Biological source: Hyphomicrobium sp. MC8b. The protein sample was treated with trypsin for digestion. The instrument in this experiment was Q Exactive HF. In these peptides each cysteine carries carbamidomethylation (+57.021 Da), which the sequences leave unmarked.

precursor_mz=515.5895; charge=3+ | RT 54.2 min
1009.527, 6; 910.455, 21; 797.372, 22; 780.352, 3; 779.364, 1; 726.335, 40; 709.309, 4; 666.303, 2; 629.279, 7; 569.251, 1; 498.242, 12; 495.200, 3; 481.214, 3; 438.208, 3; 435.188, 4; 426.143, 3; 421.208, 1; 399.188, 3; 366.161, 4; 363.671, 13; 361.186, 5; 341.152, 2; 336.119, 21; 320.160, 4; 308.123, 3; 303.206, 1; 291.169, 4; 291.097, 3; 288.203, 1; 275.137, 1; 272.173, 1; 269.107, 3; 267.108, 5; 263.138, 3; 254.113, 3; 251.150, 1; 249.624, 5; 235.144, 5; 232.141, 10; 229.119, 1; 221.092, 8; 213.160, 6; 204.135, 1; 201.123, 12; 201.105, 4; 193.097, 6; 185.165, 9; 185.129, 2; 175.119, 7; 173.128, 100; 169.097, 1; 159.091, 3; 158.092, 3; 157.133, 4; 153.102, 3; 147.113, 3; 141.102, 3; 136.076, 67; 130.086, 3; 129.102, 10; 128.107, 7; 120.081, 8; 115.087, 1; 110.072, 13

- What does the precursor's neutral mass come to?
  Result 1543.747 Da; calc: (m/z − 1.00728) × 3.

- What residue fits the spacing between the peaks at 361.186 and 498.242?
  They sit 137.056 apart, and that matches histidine (H) (residue mass 137.059).

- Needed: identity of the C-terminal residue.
  Arginine, i.e. R.

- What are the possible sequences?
  * SLDGYVLAPMHEGR (99%)

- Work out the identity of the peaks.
  110.072 imm. H | 136.076 imm. Y | 141.102 internal AP-28 | 157.133 internal LA-28 | 158.092 y1-17 | 169.097 internal AP | 173.128 a2 | 175.119 y1 | 185.129 internal LA | 185.165 internal VL-28 | 193.097 internal GY-28 | 201.123 b2 | 213.160 internal VL | 221.092 internal GY | 229.119 internal LD | 232.141 y2 | 235.144 internal YV-28 | 249.624 y4^2+ | 263.138 internal YV | 267.108 internal HE | 269.107 internal MH | 320.160 internal GYV | 336.119 internal DGY | 361.186 y3 | 363.671 y6^2+ | 366.161 internal PMH | 399.188 y7^2+ | 435.188 internal DGYV | 481.214 y4-17 | 495.200 internal PMHE | 498.242 y4 | 629.279 y5 | 709.309 y6-17 | 726.335 y6 | 779.364 y7-18 | 780.352 y7-17 | 797.372 y7 | 910.455 y8 | 1009.527 y9

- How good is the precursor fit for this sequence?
  Theoretical m/z = 515.5890, thus error = +0.9 ppm.

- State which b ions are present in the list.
  b2.